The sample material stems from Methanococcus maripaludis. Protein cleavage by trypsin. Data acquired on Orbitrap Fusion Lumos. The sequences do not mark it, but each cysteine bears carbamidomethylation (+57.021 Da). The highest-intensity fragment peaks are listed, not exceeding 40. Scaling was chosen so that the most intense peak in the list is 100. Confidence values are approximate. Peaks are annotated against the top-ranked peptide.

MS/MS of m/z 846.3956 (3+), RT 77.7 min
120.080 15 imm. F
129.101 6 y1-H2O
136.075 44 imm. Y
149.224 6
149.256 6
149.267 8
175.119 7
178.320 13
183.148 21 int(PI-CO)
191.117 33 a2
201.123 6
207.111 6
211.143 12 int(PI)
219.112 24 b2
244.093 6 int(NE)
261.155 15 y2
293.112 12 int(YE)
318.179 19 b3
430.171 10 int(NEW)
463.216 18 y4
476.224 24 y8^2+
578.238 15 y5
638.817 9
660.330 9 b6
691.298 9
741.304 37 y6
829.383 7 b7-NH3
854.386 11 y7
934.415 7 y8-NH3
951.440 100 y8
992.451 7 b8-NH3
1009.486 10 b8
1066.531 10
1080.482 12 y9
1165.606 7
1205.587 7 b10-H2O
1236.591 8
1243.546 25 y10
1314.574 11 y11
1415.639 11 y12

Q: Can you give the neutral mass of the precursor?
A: The value is 2536.165 Da, the product of (m/z − 1.00728) and 3.

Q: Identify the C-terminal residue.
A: K, that is, lysine.

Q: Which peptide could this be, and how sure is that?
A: AFVVNEWYLTAYEPIYDSDNK
Conf.: confident
Also possible: nothing close

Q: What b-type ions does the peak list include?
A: b2, b3, b6 and b8.